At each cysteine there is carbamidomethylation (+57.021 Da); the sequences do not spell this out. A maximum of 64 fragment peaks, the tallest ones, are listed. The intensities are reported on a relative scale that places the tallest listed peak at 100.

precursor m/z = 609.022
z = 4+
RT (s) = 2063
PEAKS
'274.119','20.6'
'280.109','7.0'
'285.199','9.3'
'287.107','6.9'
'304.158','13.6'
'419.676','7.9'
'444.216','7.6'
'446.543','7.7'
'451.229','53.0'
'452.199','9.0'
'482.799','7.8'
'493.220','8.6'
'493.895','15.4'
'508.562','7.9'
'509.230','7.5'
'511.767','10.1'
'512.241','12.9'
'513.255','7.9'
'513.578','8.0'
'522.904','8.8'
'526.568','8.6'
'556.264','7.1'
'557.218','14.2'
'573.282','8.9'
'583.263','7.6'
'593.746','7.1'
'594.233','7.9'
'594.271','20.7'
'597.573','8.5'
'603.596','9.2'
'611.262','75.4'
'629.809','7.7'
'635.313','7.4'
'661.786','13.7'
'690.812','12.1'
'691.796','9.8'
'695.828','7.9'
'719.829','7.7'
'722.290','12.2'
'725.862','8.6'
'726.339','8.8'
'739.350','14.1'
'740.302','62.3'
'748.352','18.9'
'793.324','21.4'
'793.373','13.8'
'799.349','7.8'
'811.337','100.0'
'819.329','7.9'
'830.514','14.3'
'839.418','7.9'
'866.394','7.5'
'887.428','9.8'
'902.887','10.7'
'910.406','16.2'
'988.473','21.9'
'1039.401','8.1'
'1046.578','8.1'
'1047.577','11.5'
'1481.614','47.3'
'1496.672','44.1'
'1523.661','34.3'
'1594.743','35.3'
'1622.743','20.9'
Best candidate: GSFYHHHDDKDALVAECFER
Reliability: highly likely
PTMs: only the fixed ones; Cleavages seen: 7 of 19; Protein's organism: Caulobacter vibrioides; Neutral mass: 2432.059 Da; Residues the ladder does not order: G1-A12, E19-R20
Peak assignments: 811.337 = y6 | 611.262 = y4 | 740.302 = y5 | 451.229 = y3 | 1594.743 = a14 | 1523.661 = b13 | 793.324 = y6-18 | 1622.743 = b14 | 274.119 = b3-18 | 910.406 = y7 | 304.158 = y2 | 512.241 = y8^2 | 722.290 = y5-18 | 508.562 = b13^3 | 594.233 = y4-17

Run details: The sample was sourced from Caulobacter vibrioides NA1000. Sample details: strain: NA1000; material: whole cells. The sample was digested using trypsin. Instrument: timsTOF Pro.